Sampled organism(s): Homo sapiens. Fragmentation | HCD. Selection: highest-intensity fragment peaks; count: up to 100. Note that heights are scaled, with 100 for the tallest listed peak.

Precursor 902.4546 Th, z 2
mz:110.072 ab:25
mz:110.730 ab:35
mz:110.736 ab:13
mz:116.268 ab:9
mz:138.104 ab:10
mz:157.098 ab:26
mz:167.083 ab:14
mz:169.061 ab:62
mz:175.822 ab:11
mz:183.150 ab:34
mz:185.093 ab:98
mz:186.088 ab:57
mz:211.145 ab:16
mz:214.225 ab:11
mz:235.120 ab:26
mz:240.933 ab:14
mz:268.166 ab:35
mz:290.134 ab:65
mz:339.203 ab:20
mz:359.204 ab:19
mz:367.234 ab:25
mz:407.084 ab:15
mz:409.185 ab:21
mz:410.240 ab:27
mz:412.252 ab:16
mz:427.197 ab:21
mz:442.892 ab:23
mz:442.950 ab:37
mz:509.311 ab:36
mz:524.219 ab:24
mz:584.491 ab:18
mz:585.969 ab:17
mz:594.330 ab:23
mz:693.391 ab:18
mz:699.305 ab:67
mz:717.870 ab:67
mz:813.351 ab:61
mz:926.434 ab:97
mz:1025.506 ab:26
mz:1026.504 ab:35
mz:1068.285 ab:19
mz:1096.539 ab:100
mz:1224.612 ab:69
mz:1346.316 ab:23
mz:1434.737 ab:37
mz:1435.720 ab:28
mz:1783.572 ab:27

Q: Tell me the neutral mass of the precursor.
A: Subtract 1.00728 from the m/z and multiply the result by 2: 1802.895 Da.

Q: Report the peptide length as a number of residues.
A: 19 residues.

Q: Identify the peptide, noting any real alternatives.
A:
  GQPSPLGAAVINGSQHPSS (confidence 0.99)

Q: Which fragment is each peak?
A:
ion	m/z
y11	1096.539
int PS	185.093
y9	926.434
y13	1224.612
y7	699.305
y15²⁺	717.870
y3	290.134
b2-NH3	169.061
y8	813.351
b2	186.088
y15	1434.737
int PLGAAV	509.311
int PLG	268.166
int PL-CO	183.150
int PLGAA	410.240
int PS-CO	157.098
int HP	235.120
y10	1025.506
immonium H	110.072
y4-H2O	409.185
y4	427.197
int PLGA	339.203
int PL	211.145
int PS-H2O	167.083

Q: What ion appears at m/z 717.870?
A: The signal at m/z 717.870 is annotated y15²⁺: the last 15 residues (PLGAAVINGSQHPSS), charge 2+.